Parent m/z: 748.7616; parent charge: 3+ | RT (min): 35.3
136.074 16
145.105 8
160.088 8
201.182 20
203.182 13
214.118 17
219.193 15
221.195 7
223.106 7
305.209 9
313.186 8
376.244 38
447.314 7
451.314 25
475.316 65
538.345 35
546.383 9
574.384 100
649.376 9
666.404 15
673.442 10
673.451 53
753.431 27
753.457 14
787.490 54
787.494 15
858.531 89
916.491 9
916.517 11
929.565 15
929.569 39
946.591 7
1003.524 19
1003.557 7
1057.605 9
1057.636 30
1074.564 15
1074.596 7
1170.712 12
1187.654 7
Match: [iTRAQ8plex]-AVVVNAAQLASYSQSK[iTRAQ8plex]
Match confidence: 0.99
Share of listed intensity explained: 76%
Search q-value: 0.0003
Source protein: Mitochondrial 2-oxoglutarate/malate carrier protein (Slc25a11, Q9CR62)
Residues: 191-206
Protein's organism: Mus musculus
Measured neutral mass: 2243.263 Da
Residues whose order the peaks leave open: none
Assignments: y(1) at 451.314; y(2) at 538.345; y(3) at 666.404; y(4) at 753.431; y(5) at 916.491; y(6) at 1003.524; y(7) at 1074.564; y(8) at 1187.654; b(1) at 376.244; b(2) at 475.316; b(3) at 574.384; b(4) at 673.451; b(5) at 787.494; b(6) at 858.531; b(7) at 929.569; b(8) at 1057.636; b(9) at 1170.712; y(3)-NH3 at 649.376; a(2) at 447.314; a(3) at 546.383; int VN at 214.118; int VVN at 313.186; imm. Y at 136.074; intact tag at 305.209

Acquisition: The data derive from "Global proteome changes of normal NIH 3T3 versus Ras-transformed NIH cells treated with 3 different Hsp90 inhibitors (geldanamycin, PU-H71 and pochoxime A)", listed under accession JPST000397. The material is from Mus musculus. Experimental condition: material: cultured fibroblast cells; time: 24 h treatment; medium: DMEM with 10% fetal bovine serum; mixed in run: normal NIH-3T3 and Ras-transformed NIH-3T3 cells treated with vehicle (DMSO), geldanamycin, PU-H71 or pochoxime A. The peptides come from proteins digested with trypsin. MS instrument: TripleTOF 5600.